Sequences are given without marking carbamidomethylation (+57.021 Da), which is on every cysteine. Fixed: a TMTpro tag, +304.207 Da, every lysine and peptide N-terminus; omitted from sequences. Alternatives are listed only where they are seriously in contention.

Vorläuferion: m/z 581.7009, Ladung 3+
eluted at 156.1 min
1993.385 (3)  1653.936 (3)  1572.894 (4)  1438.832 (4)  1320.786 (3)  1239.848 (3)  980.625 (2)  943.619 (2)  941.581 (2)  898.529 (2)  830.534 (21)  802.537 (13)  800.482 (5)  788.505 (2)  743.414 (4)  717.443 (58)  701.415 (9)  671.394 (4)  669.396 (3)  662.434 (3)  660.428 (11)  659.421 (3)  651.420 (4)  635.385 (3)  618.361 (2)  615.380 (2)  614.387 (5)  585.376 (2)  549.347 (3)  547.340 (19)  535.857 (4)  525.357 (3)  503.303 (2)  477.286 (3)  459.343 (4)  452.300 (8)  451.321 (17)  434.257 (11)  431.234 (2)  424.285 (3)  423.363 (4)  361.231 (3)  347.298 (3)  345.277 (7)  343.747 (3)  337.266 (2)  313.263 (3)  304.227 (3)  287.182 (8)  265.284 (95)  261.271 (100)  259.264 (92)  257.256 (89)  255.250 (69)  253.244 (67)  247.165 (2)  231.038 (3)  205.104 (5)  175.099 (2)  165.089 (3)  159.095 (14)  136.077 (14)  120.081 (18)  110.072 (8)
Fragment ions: y1+ +K (451.321) | y2+ +Y (614.387) | y3+ +S (701.415) | y4+ +V (800.482) | b1+ +E (434.257) | b2+ +I (547.340) | b3+ +L (660.428) | b4+ +G (717.443) | b5+ +I (830.534) | b6+ +I (943.619) | a5+ (802.537) | Imm-Y (136.077)
Match: EILGIIVSYK
Estimated probability: 99%
Formula: C70[13C]14H141N13[15N]4O21
Calculated monoisotopic mass: 1742.0839 Da
Mass error: -1.7 ppm
Intensity explained: 21%
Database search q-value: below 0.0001
Observed mass: 1742.081 Da
Residues whose order the peaks leave open: none

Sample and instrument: Sample: Cricetulus griseus. The sample: run type: fraction series; strain: CHO-K1 GS; material: cells; extract: tryptic peptides, high pH reversed-phase fraction; fraction: fraction 4. Enzyme used for proteolysis: trypsin. Instrument used: timsTOF Pro.